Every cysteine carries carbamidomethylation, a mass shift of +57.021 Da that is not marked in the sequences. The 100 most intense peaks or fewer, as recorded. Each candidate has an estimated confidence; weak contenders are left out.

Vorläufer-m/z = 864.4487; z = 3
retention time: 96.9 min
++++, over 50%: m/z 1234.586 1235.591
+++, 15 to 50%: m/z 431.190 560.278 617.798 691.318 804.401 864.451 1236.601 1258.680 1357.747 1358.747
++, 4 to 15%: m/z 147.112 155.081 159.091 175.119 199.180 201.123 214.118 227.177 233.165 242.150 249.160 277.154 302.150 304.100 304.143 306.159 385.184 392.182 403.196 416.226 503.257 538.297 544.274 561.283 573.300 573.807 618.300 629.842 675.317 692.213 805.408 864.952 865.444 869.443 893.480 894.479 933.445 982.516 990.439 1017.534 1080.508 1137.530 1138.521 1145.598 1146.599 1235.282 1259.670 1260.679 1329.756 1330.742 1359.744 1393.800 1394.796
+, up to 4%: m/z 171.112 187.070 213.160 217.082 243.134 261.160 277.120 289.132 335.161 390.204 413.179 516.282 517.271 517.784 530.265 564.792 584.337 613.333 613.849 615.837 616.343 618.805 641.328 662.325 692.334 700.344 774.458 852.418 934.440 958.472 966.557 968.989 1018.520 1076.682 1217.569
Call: YLDLLRENQLVPGFELMGSPSGR
Estimated probability: 99%
Next best: none in contention
Mods: none
Elemental formula: C115H183N31O35S
Theoretical neutral mass: 2590.3214 Da
Mass error: +1.1 ppm
Explained intensity: 75%
Bonds covered: 16 of 22
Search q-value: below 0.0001
Protein's organism: Bos taurus
Measured neutral mass: 2590.324 Da
Assigned peaks:
1234.586 y(12)
1235.591 y(12) isotope
1357.747 b(11)
560.278 y(6)
1358.747 b(11) isotope
691.318 y(7)
864.451 parent^3
617.798 y(12)^2
804.401 y(8)
431.190 internal PGFE
1258.680 b(10)
1236.601 y(12) 2nd isotope
1145.598 b(9)
618.300 y(12)^2 isotope
573.300 b(9)^2
249.160 a(2)
1329.756 a(11)
416.226 y(4)
155.081 internal PG
933.445 y(9)
1146.599 b(9) isotope
573.807 b(9)^2 isotope
544.274 internal PGFEL
175.119 y(1)
392.182 b(3)
675.317 internal PGFELM
1359.744 b(11) 2nd isotope
277.154 b(2)
1080.508 y(10)
302.150 y(3)-17
1137.530 y(11)
503.257 y(5)
199.180 internal LL-28
561.283 y(6) isotope
805.408 y(8) isotope
894.479 b(15)^2
242.150 internal QL
629.842 b(10)^2
1017.534 b(8)
227.177 internal LL
618.805 y(12)^2 2nd isotope
277.120 internal FE
934.440 y(9) isotope
390.204 internal FEL
564.792 b(9)-17^2
243.134 internal EL
1217.569 y(12)-17
774.458 b(6)
213.160 internal LV

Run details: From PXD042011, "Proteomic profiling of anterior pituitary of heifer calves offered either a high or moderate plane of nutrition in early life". The material is from Bos taurus. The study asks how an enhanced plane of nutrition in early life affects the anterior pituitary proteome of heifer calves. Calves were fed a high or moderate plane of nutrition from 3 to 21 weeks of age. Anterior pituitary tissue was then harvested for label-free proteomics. Frozen pituitary tissue was bead-homogenised and the protein extracted, then digested with the PreOmics iST kit. Label-free LC-MS/MS used an M-Class UPLC coupled to a Q Exactive HF-X in random order. Proteins were quantified with MaxQuant. The sample: material: anterior pituitary; time: 21 weeks of age. Enzymatic digestion was performed using trypsin. Acquired with HCD fragmentation.